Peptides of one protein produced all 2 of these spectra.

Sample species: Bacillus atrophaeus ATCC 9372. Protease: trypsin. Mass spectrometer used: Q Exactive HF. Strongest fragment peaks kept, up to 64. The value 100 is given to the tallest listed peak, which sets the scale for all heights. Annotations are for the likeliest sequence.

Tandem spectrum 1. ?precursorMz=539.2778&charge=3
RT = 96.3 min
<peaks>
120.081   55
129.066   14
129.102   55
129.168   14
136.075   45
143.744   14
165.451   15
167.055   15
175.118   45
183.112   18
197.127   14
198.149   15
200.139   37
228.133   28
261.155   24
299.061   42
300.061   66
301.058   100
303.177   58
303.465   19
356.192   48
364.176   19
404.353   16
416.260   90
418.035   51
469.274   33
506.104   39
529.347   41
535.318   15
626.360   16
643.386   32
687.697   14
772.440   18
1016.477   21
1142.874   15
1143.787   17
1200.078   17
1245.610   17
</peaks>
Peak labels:
* 175.12 = y(1)
* 200.14 = a(2)
* 228.13 = b(2)
* 303.18 = y(2)
* 356.19 = b(3)
* 416.26 = y(3)
* 469.27 = b(4)
* 529.35 = y(4)
* 626.36 = y(5)-NH3
* 643.39 = y(5)
Peptide candidates: {"NLQIMEDENLIQR": "99%"}

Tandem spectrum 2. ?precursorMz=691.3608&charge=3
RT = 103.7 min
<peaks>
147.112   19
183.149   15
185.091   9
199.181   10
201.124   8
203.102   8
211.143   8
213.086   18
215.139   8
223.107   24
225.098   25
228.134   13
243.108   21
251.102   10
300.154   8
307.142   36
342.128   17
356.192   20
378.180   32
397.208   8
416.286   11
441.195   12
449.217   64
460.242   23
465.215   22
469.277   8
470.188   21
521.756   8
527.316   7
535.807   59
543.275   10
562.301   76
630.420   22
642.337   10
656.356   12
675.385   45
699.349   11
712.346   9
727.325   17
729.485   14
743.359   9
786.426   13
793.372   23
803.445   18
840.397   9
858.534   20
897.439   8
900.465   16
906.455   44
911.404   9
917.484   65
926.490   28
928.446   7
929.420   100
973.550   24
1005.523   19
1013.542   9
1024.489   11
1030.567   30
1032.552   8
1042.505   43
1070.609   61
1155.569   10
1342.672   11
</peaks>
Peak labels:
* 147.11 = y(1)
* 185.09 = b(2)-H2O
* 203.10 = b(2)
* 228.13 = internal-IN
* 243.11 = internal-NQ
* 300.15 = internal-ADI
* 307.14 = y(2)
* 356.19 = internal-INQ
* 378.18 = y(3)
* 449.22 = y(4)
* 460.24 = b(4)
* 465.22 = b(9)++
* 469.28 = internal-IINQ
* 470.19 = internal-PADAD
* 521.76 = b(10)++
* 562.30 = y(5)
* 656.36 = y(12)-H2O++
* 675.39 = y(6)
* 699.35 = b(13)++
* 743.36 = b(7)
* 803.45 = y(7)
* 900.47 = y(8)-NH3
* 911.40 = b(9)-H2O
* 917.48 = y(8)
* 926.49 = y(17)-H2O++
* 929.42 = b(9)
* 1013.54 = y(9)-NH3
* 1024.49 = b(10)-H2O
* 1030.57 = y(9)
* 1042.51 = b(10)
Peptide candidates: {"TTKEPADADIINQIIAAC[+57.0215]K": "99%"}

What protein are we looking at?
Aminotransferase (BATR1942_02230, A0ABM5LUG0).

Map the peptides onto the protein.
NLQIMEDENLIQR (326-338), TTKEPADADIINQIIAACK (378-396).

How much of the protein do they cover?
7% of the protein: 32 of 443 residues.